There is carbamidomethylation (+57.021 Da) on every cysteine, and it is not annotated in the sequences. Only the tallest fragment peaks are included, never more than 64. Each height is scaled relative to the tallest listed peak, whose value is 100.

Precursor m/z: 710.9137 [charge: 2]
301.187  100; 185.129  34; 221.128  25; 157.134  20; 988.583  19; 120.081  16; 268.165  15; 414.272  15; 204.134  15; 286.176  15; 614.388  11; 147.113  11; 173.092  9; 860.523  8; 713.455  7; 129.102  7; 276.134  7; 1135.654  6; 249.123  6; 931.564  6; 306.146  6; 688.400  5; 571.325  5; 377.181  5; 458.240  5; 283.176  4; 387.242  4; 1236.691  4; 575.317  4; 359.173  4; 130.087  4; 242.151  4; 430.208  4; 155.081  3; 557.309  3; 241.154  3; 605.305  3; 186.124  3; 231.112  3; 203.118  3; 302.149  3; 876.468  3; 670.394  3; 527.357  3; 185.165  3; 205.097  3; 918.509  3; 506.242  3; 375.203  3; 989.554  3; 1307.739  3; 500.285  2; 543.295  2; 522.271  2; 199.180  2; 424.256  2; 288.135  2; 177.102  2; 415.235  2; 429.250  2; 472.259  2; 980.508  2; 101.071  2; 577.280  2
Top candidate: IATFGAFVSLLPGK (confidence 99%)
Chemical formula: C69H109N15O17; Monoisotopic mass: 1419.8126 Da; Precursor mass error: +0.2 ppm; Share of listed intensity explained: 84%; Bonds covered: 13 of 13; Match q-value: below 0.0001; Residues whose order the peaks leave open: none
Matched peaks: 147.113 is y1, 204.134 is y2, 301.187 is y3, 414.272 is y4, 527.357 is y5, 614.388 is y6, 713.455 is y7, 860.523 is y8, 931.564 is y9, 988.583 is y10, 1135.654 is y11, 1236.691 is y12, 1307.739 is y13, 185.129 is b2, 286.176 is b3, 129.102 is y1-H2O, 130.087 is y1-NH3, 186.124 is y2-H2O, 283.176 is y3-H2O, 268.165 is b3-H2O, 415.235 is b4-H2O, 472.259 is b5-H2O, 543.295 is b6-H2O, 876.468 is b9-H2O, 989.554 is b10-H2O, 157.134 is a2, 155.081 is internal PG, 173.092 is internal AT, 177.102 is internal FG-CO, 205.097 is internal FG, 221.128 is internal TF-CO, 231.112 is internal TF-H2O, 249.123 is internal TF, 276.134 is internal FGA, 288.135 is internal TFG-H2O, 306.146 is internal TFG, 375.203 is internal GAFV, 377.181 is internal ATFG, 120.081 is imm. F

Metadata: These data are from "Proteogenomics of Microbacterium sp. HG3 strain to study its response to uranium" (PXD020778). Species: Microbacterium sp. Sample details: strain: HG3. Protein digestion was performed with trypsin. Note that the instrument was Q Exactive HF.